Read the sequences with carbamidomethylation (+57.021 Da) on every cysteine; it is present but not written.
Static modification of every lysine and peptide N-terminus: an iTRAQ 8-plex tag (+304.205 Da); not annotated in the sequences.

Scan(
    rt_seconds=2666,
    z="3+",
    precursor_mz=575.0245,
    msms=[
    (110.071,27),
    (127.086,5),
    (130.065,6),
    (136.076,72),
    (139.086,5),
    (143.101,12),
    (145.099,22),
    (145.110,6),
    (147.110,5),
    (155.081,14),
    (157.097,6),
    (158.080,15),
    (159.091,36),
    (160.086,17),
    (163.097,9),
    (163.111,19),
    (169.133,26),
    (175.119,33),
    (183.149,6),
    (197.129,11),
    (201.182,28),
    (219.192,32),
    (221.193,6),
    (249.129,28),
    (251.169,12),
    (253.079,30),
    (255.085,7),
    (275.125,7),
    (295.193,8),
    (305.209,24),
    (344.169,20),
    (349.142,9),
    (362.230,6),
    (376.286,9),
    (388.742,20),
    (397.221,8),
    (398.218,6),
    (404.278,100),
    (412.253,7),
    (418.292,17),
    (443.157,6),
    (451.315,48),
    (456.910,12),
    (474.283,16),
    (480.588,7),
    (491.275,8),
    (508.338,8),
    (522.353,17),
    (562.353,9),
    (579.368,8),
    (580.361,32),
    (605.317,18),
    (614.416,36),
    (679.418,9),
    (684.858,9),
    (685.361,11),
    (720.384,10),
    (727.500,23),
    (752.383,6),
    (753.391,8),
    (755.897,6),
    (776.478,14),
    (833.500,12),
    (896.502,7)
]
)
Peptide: VPILYGPVEK
Est. probability: 99%
PTMs: only the fixed ones
Formula: C68[13C]14H135N17[15N]2O20
Calculated mass: 1722.0541 Da
Share of listed intensity explained: 38%
Backbone bonds with an ion: 8 of 9
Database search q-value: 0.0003
Organism: Penaeus vannamei
Marked peaks: 404.278 = b1, 136.076 = Y immonium, 451.315 = y1, 614.416 = b3, 580.361 = y2, 305.209 = intact tag, 727.500 = b4, 388.742 = y4^2, 776.478 = y4, 833.500 = y5, 376.286 = a1, 562.353 = y2-H2O, 679.418 = y3

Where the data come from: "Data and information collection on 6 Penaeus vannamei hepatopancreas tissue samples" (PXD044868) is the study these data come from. Source species: Penaeus vannamei. Proteolytic enzyme: trypsin. What were the spectra measured on? Q Exactive HF.